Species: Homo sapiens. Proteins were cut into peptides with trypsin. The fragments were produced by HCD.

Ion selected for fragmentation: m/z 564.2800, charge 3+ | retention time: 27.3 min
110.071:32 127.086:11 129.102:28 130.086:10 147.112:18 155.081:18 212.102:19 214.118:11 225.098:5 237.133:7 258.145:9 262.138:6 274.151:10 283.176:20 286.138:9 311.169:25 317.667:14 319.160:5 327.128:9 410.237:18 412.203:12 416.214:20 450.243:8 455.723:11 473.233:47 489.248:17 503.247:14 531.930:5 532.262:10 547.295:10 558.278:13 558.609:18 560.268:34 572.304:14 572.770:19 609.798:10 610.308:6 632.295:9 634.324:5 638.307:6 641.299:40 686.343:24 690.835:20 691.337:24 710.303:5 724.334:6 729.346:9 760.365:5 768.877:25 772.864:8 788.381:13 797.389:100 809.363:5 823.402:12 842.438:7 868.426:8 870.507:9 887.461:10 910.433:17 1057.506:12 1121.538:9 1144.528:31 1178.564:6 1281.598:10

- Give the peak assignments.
  110.071: imm(H); 127.086: a2; 129.102: y1-H2O; 130.086: y1-NH3; 147.112: y1; 155.081: b2; 212.102: b3; 214.118: int NV; 225.098: int HS; 237.133: int VH; 262.138: y2; 274.151: b6 2+; 283.176: a4; 311.169: b4; 317.667: b7 2+; 319.160: y3; 327.128: int GPGD; 410.237: b5; 412.203: y8 2+; 416.214: y4; 455.723: y9 2+; 473.233: y5; 503.247: b10 2+; 531.930: y16 3+; 532.262: y16 3+ 13C; 547.295: b6; 558.278: prec-H2O 3+; 558.609: prec-NH3 3+; 560.268: b11 2+; 572.304: y6; 572.770: y11 2+; 609.798: b12 2+; 632.295: y12-H2O 2+; 634.324: b7; 638.307: b13 2+; 641.299: y12 2+; 686.343: y7; 690.835: y13 2+; 691.337: y13 2+ 13C; 760.365: y15-NH3 2+; 768.877: y15 2+; 772.864: b16 2+; 788.381: y16-H2O 2+; 797.389: y16 2+; 823.402: y8; 868.426: b9; 910.433: y9; 1057.506: y10; 1144.528: y11; 1281.598: y12

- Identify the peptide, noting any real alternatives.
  {"PGGVVHSFSHNVGPGDK": 0.99}